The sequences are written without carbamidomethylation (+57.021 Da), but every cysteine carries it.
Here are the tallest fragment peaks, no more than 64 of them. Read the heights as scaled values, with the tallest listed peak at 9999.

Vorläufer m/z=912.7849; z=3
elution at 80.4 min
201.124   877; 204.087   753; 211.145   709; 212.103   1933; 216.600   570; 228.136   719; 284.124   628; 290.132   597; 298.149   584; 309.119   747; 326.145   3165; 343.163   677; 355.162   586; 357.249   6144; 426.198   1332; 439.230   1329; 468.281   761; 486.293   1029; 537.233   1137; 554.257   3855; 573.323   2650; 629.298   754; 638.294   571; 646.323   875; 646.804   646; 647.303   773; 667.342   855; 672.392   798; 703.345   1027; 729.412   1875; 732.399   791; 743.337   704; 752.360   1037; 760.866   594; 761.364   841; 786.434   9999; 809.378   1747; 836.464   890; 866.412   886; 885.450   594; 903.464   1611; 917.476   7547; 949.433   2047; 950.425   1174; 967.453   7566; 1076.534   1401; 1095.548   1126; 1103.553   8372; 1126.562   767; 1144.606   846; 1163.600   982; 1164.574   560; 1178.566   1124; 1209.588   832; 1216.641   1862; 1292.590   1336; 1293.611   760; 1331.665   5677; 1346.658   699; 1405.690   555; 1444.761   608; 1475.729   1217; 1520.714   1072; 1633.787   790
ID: KLM[Oxidation]EQYGTPNNIDIWMGGVSEPLK
Match confidence: 99%
PTMs: oxidation on M3 | Calculated monoisotopic mass: 2735.3299 Da | Intensity explained: 80% | Cleavages seen: 16 of 23 | Order not fixed by the main ion series: K1-Q5, P9-N10, P22-K24
Assigned peaks:
y3+	357.25
y4+	486.29
y5+	573.32
y6+	672.39
y7+	729.41
y8+	786.43
y9+	917.48
y10+	1103.55
y11+	1216.64
y12+	1331.67
y13+	1444.76
y16++	885.45
b5+	646.32
b6+	809.38
b7+	866.41
b8+	967.45
b10+	1178.57
b11+	1292.59
b11++	646.80
b12+	1405.69
b12++	703.35
b13+	1520.71
b13++	760.87
b14+	1633.79
y4-H2O+	468.28
b5-NH3+	629.30
b8-H2O+	949.43
b8-NH3+	950.43
b11-NH3++	638.29
int. PL	211.15
int. PN	212.10
int. NI	228.14
int. PNN	326.15
int. NID	343.16
int. PNNI	439.23
int. PNNID	554.26
int. PNNIDI	667.34
b11++ isotope	647.30
b13++ isotope	761.36

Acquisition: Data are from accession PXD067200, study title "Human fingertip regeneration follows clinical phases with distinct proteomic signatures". The sample is from Homo sapiens. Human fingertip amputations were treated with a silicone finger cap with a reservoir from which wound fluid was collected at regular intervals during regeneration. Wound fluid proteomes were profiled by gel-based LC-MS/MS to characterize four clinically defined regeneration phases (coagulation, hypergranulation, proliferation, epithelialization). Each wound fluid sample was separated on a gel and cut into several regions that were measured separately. The proteins underwent trypsin digestion. Instrument of acquisition: Q Exactive HF.